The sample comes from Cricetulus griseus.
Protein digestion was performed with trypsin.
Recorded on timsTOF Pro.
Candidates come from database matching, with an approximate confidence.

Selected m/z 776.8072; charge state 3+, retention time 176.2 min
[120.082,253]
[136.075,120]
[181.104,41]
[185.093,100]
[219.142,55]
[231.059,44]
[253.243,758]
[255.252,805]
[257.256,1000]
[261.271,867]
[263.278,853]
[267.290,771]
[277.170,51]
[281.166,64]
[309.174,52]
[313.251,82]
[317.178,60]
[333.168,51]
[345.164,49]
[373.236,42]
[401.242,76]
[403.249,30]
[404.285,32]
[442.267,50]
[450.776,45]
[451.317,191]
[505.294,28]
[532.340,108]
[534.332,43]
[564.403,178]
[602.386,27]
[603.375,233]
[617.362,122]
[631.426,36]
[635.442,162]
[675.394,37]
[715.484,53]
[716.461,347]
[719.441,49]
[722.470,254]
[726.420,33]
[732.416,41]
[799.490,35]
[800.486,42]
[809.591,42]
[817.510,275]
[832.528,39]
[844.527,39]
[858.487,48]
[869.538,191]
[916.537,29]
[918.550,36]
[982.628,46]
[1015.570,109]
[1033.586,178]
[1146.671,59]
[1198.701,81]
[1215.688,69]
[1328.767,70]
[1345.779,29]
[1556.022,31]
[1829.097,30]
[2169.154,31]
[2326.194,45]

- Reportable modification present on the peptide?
  Yes - a TMTpro tag on the N-terminus and a TMTpro tag on K16.

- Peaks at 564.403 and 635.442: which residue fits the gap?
  The separation is 71.039, consistent with alanine (A) at residue mass 71.037.

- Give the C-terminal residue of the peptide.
  K = lysine.

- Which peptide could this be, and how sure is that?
  (tmtpro)-VQALTTDISLIFSALK(tmtpro)
Certainty: 99%

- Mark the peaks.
  120.082 → F immonium
404.285 → b1
451.317 → y1
532.340 → b2
564.403 → y2
603.375 → b3
635.442 → y3
716.461 → b4
722.470 → y4
799.490 → b5-H2O
800.486 → b5-NH3
817.510 → b5
869.538 → y5
918.550 → b6
982.628 → y6
1015.570 → b7-H2O
1033.586 → b7
1146.671 → b8
1215.688 → b9-H2O
1328.767 → b10-H2O

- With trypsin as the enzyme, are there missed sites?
  No.

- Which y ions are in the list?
  y1, y2, y3, y4, y5 and y6.

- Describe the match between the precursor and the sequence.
  The error is +1.6 ppm, given a calculated m/z of 776.8060.